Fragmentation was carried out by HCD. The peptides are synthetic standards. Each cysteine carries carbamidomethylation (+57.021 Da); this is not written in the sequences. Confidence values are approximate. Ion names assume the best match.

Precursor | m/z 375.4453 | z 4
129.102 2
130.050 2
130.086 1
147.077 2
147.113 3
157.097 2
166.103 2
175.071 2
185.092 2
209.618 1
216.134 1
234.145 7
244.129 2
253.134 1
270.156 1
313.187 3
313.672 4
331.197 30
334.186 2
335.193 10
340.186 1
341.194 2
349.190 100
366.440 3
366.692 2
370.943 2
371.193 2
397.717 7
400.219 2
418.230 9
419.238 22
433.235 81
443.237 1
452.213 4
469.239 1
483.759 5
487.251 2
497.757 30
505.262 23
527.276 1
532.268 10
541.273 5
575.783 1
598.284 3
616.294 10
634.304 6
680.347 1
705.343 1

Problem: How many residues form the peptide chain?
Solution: Residues: 14.

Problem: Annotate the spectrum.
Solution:
| m/z | ion |
|---|---|
| 147.11 | y1 +K |
| 234.15 | y2 +S |
| 331.20 | y3 +P |
| 166.10 | y3++ |
| 418.23 | y4 +S |
| 209.62 | y4++ |
| 505.26 | y5 +S |
| 253.13 | y5++ |
| 634.30 | y6 +E |
| 705.34 | y7 +A |
| 270.16 | b4++ |
| 313.67 | b5++ +S |
| 349.19 | b6++ +A |
| 397.72 | b7++ +P |
| 433.24 | b8++ +A |
| 497.76 | b9++ +E |
| 541.27 | b10++ +S |
| 129.10 | y1-H2O |
| 130.09 | y1-NH3 |
| 216.13 | y2-H2O |
| 313.19 | y3-H2O |
| 157.10 | y3-H2O++ |
| 400.22 | y4-H2O |
| 487.25 | y5-H2O |
| 244.13 | y5-H2O++ |
| 616.29 | y6-H2O |
| 680.35 | b6-NH3 |
| 340.19 | b6-H2O++ |
| 532.27 | b10-H2O++ |
| 575.78 | b11-H2O++ |
| 370.94 | precursor-H2O++++ |
| 371.19 | precursor-NH3++++ |
| 147.08 | int. SS-CO |
| 175.07 | int. SS |
| 185.09 | int. SP |

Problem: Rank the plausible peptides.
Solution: RRPESAPAESSPSK
Est. probability: 99%

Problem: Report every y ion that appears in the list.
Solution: y1, y2, y3, y4, y5, y6 and y7.

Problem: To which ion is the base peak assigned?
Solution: mz=349.190; ion=b6++; description=the first 6 residues (RRPESA), charge 2+

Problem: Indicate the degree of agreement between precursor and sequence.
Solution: The deviation from the calculated m/z of 375.4457 is -1.0 ppm.

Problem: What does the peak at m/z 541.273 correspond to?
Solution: It is b10++ at m/z 541.273: the first 10 residues (RRPESAPAES), charge 2+.